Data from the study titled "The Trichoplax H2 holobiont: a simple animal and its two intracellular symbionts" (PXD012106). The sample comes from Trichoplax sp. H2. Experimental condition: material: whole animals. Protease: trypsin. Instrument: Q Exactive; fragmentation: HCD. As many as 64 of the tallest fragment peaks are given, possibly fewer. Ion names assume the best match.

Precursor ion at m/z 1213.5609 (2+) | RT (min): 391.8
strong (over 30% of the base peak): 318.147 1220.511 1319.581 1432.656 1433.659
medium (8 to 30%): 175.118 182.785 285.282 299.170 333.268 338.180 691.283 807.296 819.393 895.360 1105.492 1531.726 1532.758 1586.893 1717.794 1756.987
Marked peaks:
- 175.118: y1
- 819.393: y6
- 1105.492: y9
- 1220.511: y10
- 1319.581: y11
- 1432.656: y12
- 1531.726: y13
- 895.360: b8
- 807.296: b7-NH3
- 1433.659: y12 iso1
Best candidate: FDGFGWNAVIVDGNDIEELC(+57.02)R
Certainty: 0.90
Lower-ranked matches: none
Mods: carbamidomethylation on C20
Monoisotopic mass: 2425.1009 Da
Error: +2.6 ppm
Bond coverage: 7 of 20
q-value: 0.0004
Observed mass: 2425.107 Da